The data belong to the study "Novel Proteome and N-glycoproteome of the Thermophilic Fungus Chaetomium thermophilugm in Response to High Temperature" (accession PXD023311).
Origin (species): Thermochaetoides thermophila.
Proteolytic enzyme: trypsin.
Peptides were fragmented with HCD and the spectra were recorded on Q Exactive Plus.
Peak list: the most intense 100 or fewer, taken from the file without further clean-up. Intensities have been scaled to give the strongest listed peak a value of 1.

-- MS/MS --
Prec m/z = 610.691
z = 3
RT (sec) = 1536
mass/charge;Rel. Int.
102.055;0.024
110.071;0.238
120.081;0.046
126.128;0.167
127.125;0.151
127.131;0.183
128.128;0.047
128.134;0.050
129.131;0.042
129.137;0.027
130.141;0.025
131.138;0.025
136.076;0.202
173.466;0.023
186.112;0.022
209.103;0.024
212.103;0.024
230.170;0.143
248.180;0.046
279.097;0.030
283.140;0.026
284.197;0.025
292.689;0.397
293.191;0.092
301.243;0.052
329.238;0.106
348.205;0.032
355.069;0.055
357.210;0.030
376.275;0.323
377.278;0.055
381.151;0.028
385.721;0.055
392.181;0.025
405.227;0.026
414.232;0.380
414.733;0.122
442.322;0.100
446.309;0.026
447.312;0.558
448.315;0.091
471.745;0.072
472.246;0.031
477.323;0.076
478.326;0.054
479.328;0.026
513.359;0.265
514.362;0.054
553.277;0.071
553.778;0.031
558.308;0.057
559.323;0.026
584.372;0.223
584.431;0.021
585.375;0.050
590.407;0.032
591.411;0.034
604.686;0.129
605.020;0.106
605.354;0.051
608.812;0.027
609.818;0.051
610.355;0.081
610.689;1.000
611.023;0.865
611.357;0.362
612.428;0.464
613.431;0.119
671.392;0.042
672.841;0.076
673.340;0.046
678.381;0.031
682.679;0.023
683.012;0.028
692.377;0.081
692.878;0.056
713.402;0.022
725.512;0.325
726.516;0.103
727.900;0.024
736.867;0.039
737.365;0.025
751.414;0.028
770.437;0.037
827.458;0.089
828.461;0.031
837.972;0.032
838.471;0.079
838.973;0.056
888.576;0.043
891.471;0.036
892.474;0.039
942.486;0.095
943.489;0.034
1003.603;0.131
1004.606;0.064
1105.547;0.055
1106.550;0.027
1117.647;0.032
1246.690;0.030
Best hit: (+229.16)-VLAVLYDGGEHAK(+229.16) - near certain, 99%
Modified residues: a TMT 6/10/11-plex tag on the N-terminus and a TMT 6/10/11-plex tag on K13; Molecular formula: C78[13C]8H138N18[15N]2O23; Monoisotopic mass: 1829.0453 Da; Explained intensity: 87%; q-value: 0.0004; Measured neutral mass: 1829.051 Da; Stretches of unproven order: none
Fragment assignments:
immonium E 102.055
immonium H 110.071
reporter 126.128
reporter 127.125
reporter 127.131
reporter 128.128
reporter 128.134
reporter 129.131
reporter 129.137
reporter 130.141
reporter 131.138
immonium Y 136.076
int HA 209.103
cleaved tag 230.170
int YD 279.097
int LAV 284.197
y3++ 292.689
y3++ isotope 293.191
a1+ 301.243
b1+ 329.238
y4-H2O++ 348.205
y4++ 357.210
y1+ 376.275
y1+ isotope 377.278
int GGEH 381.151
y5++ 385.721
int LYD 392.181
y6-H2O++ 405.227
y6++ 414.232
y6++ isotope 414.733
b2+ 442.322
y2+ 447.312
y2+ isotope 448.315
y7++ 471.745
y7++ isotope 472.246
b3+ 513.359
b3+ isotope 514.362
y8++ 553.277
y8++ isotope 553.778
y3+ 584.372
a4+ 584.431
y3+ isotope 585.375
precursor-H2O+++ 604.686
precursor-H2O+++ isotope 605.020
precursor-H2O+++ 2nd isotope 605.354
precursor+++ 610.689
precursor+++ isotope 611.023
precursor+++ 2nd isotope 611.357
b4+ 612.428
b4+ isotope 613.431
b11++ 692.377
b11++ isotope 692.878
b5+ 725.512
b5+ isotope 726.516
b12++ 727.900
y12++ 751.414
y5+ 770.437
y6+ 827.458
y6+ isotope 828.461
b6+ 888.576
y7+ 942.486
y7+ isotope 943.489
b7+ 1003.603
b7+ isotope 1004.606
y8+ 1105.547
y8+ isotope 1106.550
b9+ 1117.647
b10+ 1246.690